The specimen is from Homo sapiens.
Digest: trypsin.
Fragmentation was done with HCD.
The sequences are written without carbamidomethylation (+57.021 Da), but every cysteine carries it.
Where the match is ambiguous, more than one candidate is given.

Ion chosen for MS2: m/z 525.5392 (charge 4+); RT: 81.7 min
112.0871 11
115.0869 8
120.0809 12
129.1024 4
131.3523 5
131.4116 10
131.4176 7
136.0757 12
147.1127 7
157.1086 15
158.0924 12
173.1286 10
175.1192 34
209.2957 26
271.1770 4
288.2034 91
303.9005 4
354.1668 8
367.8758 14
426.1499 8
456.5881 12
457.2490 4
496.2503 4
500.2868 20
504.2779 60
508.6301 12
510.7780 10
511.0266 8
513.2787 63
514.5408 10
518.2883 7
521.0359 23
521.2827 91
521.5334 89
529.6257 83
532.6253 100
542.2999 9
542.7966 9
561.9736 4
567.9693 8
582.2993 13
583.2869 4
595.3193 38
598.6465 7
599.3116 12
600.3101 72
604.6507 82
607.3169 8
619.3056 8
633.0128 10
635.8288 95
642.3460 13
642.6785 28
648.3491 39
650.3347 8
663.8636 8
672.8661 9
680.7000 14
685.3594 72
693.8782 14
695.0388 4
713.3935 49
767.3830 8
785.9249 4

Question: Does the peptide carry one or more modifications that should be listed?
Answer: No reportable modification.

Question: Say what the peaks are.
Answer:
175.1192	y1
288.2034	y2
504.2779	y4
619.3056	y5
367.8758	y9^3
693.8782	y12^2
529.6257	y14^3
567.9693	y15^3
648.3491	y17^3
513.2787	b4
600.3101	b5
713.3935	b6
456.5881	b12^3
532.6253	b14^3
604.6507	b16^3
642.3460	b17^3
157.1086	y1-H2O
158.0924	y1-NH3
271.1770	y2-NH3
542.2999	y9-H2O^2
542.7966	y9-NH3^2
607.3169	y10-NH3^2
635.8288	y11-NH3^2
685.3594	y12-NH3^2
496.2503	b4-NH3
582.2993	b5-H2O
583.2869	b5-NH3
521.0359	p-H2O^4
521.2827	p-NH3^4
112.0871	imm R-NH3
521.5334	p-NH3^4+i
642.6785	b17^3+i

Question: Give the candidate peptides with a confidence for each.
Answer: RQLDSIVGERGRLDSELR, probability 0.99

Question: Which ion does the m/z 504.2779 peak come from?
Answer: You are looking at y4 at m/z 504.2779, which corresponds to the last 4 residues (SELR), charge 1+.

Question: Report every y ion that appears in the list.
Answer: y1, y2, y4, y5, y9, y12, y14, y15 and y17.